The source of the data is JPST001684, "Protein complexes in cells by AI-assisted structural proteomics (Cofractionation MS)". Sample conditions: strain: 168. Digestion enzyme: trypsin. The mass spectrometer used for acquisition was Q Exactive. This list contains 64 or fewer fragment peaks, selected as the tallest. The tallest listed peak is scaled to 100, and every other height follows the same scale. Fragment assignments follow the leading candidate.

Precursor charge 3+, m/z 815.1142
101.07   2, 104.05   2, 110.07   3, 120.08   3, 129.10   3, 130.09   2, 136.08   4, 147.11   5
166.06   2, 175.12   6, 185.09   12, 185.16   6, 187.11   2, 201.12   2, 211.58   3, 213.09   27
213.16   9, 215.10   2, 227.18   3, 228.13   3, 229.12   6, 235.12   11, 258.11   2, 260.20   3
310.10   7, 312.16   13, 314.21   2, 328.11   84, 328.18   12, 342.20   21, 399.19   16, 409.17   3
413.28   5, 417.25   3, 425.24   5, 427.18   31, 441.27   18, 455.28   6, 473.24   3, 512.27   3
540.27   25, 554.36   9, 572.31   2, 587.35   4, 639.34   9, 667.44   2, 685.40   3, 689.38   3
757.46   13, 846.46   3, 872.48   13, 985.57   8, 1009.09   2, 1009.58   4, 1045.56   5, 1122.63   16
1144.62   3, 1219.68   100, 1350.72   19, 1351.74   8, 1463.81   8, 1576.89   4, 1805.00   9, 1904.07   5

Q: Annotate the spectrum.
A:
175.12,y1
417.25,y3
587.35,y5
757.46,y7
872.48,y8
985.57,y9
1122.63,y10
1219.68,y11
1350.72,y12
1463.81,y13
1576.89,y14
846.46,y15++
1805.00,y16
1904.07,y17
213.09,b2
328.11,b3
427.18,b4
540.27,b5
639.34,b6
310.10,b3-H2O
409.17,b4-H2O
185.09,a2
399.19,a4
512.27,a5
185.16,VL-CO internal
187.11,DV-CO internal
201.12,LD-CO internal
213.16,VL internal
215.10,DV internal
227.18,II internal
229.12,LD internal
235.12,PH internal
312.16,PDV internal
342.20,LDI internal
425.24,PDVL internal
441.27,LVLD internal
455.28,LDII internal
473.24,DIIM internal
104.05,imm M
110.07,imm H

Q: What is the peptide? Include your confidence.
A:
- DPDVLVLDIIMPHLDGLAVLER (almost certain)